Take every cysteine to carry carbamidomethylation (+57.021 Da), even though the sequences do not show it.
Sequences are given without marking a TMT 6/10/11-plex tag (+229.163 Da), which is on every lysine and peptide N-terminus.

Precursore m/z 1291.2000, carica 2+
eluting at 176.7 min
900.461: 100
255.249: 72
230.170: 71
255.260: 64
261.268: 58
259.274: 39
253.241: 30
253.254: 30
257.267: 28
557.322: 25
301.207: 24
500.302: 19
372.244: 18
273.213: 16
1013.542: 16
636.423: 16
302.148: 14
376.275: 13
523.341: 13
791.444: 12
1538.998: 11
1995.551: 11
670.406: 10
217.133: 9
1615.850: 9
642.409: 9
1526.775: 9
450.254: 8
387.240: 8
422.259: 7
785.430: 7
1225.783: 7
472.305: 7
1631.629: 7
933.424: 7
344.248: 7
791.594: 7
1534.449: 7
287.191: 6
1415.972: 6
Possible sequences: {"AAQGIDDIPFGITSNTDIFK": "99%"}
PTMs: only the fixed ones
Molecular formula: C111[13C]8H187N25[15N]2O36
Calculated monoisotopic mass: 2580.3841 Da
Precursor error: +0.5 ppm
Intensity explained: 47%
Bond coverage: 12 of 19
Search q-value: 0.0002
Neutral mass: 2580.385 Da
Stretches of unproven order: P9-S14, N15-D17
Peak annotations:
230.170 whole tag
273.213 a_1
301.207 b_1
302.148 internal-PFG
344.248 a_2
372.244 b_2
376.275 y_1
472.305 a_3
500.302 b_3
523.341 y_2
557.322 b_4
636.423 y_3
642.409 a_5
670.406 b_5
785.430 b_6
900.461 b_7
1013.542 b_8
1615.850 b_14

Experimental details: The sample was prepared from Mytilus galloprovincialis. Experimental condition: material: oocytes; multiplexed conditions: seawater control, DMSO 1.5 M, ethylene glycol 1.5 M, each cryoprotectant with flash freezing or monitored slow freezing; fraction: 5. The protein sample was treated with trypsin for digestion. The peptides were measured on LTQ Orbitrap Elite.